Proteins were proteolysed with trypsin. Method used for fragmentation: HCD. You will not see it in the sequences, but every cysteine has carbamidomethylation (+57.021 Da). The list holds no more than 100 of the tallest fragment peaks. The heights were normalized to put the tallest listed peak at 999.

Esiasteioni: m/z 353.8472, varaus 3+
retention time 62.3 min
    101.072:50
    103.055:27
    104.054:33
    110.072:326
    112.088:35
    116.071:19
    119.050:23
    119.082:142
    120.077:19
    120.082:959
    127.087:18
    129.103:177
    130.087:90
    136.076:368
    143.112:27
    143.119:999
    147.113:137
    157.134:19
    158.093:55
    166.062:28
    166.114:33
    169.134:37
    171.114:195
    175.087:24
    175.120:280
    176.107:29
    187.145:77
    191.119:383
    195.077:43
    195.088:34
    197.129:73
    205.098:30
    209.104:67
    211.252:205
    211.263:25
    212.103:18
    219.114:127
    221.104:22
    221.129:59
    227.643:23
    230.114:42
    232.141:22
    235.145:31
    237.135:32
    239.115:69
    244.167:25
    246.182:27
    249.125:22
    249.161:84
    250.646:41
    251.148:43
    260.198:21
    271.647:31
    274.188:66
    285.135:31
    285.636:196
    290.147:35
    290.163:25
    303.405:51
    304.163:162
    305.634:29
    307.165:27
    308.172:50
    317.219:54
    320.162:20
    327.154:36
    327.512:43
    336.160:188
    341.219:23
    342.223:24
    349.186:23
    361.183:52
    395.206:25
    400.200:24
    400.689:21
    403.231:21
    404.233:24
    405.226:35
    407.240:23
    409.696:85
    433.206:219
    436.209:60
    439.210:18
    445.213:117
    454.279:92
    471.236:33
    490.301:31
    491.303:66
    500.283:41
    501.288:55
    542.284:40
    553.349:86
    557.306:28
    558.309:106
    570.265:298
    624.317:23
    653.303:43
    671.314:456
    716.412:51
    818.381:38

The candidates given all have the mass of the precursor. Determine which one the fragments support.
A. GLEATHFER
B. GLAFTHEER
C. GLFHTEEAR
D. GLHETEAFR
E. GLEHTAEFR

It is B, GLAFTHEER. Count the b and y ions that match: 4 for A, 11 for B, 3 for C, 5 for D and 4 for E.

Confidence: almost certain, 99%
Fragment annotation: immonium H (110.072), immonium R-NH3 (112.088), immonium F (120.082), a2 (143.119), y1-NH3 (158.093), b2 (171.114), y1 (175.120), internal AF-CO (191.119), internal AF (219.114), internal TH-H2O (221.104), internal FT-CO (221.129), internal TH (239.115), internal FT (249.125), y4^2 (285.636), y2 (304.163), internal AFT (320.162), y5-H2O^2 (327.154), y5^2 (336.160), y6-H2O^2 (400.689), y6^2 (409.696), y3 (433.206), y7-H2O^2 (436.209), y7^2 (445.213), y4 (570.265), y5-H2O (653.303), y5 (671.314), y6 (818.381)